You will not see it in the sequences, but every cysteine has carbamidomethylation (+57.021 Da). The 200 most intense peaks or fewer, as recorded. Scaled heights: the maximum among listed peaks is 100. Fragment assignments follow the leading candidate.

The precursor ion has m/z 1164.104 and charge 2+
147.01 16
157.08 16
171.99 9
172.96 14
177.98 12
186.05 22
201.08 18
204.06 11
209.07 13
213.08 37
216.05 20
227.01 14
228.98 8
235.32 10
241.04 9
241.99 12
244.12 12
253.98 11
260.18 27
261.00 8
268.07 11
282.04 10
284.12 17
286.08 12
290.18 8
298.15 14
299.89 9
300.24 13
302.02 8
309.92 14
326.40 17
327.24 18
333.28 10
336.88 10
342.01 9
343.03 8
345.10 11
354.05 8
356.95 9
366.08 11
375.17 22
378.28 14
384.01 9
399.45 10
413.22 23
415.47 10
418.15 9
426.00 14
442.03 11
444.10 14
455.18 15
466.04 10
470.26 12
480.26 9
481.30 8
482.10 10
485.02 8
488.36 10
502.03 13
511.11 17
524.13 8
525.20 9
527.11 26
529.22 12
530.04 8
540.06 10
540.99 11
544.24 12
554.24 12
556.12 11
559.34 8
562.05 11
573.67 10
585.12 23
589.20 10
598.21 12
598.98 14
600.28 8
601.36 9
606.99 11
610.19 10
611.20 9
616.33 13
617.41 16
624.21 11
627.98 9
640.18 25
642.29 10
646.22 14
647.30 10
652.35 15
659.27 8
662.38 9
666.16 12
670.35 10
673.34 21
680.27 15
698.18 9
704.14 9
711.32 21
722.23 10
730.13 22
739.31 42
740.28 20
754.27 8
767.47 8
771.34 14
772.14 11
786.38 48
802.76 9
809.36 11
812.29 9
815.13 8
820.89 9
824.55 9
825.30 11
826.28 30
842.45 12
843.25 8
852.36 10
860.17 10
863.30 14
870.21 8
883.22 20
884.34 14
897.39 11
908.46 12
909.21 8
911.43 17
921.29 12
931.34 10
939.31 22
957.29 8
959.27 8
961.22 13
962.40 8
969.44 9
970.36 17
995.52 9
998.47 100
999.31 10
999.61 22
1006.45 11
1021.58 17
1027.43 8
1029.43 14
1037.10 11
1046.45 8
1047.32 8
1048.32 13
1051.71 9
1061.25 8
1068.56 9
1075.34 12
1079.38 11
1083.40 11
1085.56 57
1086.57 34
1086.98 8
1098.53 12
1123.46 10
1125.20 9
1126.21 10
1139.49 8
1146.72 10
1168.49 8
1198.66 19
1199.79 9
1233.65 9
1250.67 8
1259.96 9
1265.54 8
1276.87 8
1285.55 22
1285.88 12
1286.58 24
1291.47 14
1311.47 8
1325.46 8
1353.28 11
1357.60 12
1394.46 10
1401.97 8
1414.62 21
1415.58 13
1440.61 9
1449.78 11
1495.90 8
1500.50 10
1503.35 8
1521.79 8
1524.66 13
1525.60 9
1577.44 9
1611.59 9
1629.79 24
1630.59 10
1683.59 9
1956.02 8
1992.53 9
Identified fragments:
| m/z | ion |
|---|---|
| 147.01 | y1 |
| 172.96 | b2 |
| 260.18 | y2 |
| 268.07 | b3-18 |
| 286.08 | b3 |
| 375.17 | y3 |
| 470.26 | b5 or y4-18 |
| 488.36 | y4 |
| 616.33 | y5 |
| 670.35 | a7 |
| 673.34 | y6 |
| 680.27 | b7-18 |
| 767.47 | b8-18 |
| 786.38 | y7 |
| 998.47 | y9 |
| 999.31 | y9 M+1 |
| 1021.58 | y19^2+ |
| 1085.56 | y10 |
| 1086.57 | y10 M+1 |
| 1198.66 | y11 |
| 1199.79 | y11 M+1 |
| 1285.55 | y12 |
| 1414.62 | y13 |
| 1415.58 | y13 M+1 |
| 1629.79 | y15 |
| 1630.59 | y15 M+1 |
Peptide candidates: {"TALSPDLSQESLSPDLGQLDLK": "99%"}
PTMs: none
Calculated monoisotopic mass: 2326.1904 Da
Intensity explained: 22%
Observed mass: 2326.193 Da

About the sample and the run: The proteins underwent trypsin digestion. Which fragmentation method? HCD. Fragment tolerance: 0.5 m/z.